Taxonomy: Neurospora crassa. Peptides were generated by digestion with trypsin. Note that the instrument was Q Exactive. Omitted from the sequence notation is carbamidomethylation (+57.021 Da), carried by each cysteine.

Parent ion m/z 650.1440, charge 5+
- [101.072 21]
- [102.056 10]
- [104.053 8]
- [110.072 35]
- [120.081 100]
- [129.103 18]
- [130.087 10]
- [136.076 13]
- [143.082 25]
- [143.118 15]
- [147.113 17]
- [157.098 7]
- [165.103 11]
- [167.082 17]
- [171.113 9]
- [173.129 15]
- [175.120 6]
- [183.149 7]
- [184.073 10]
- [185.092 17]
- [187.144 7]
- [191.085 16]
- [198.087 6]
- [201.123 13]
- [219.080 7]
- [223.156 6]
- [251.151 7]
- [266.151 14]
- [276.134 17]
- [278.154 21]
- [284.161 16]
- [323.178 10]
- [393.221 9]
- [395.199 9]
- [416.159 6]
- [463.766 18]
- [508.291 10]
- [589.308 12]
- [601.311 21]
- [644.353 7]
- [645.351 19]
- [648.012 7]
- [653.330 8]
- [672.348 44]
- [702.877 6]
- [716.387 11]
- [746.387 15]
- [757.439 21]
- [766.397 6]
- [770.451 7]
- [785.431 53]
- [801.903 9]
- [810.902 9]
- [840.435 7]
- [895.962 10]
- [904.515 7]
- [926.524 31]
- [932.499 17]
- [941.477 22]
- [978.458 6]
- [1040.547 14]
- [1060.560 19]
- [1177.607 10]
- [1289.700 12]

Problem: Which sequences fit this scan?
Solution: FRAPEALFQPSVLGLESGGIHVTTFNSIMK, 99%

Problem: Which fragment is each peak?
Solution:
y1	147.113
y2	278.154
y7	840.435
y8	941.477
y9	1040.547
y10	1177.607
y10²⁺	589.308
y13²⁺	702.877
y14²⁺	746.387
y15²⁺	810.902
y17²⁺	895.962
b5	601.311
b6	672.348
b7	785.431
b7²⁺	393.221
b8	932.499
b9	1060.560
y1-H2O	129.103
y1-NH3	130.087
y15-H2O²⁺	801.903
a6	644.353
a7	757.439
int LG-CO	143.118
int PS-CO	157.098
int PS-H2O	167.082
int LG	171.113
int VT-CO	173.129
int PS	185.092
int VT	201.123
int IH-CO	223.156
int IH	251.151
int PSV-H2O	266.151
int FQ	276.134
int PSV	284.161
Imm-Q	101.072
Imm-E	102.056
Imm-M	104.053
Imm-H	110.072
Imm-F	120.081

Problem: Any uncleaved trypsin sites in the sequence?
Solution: missed=1; after R2.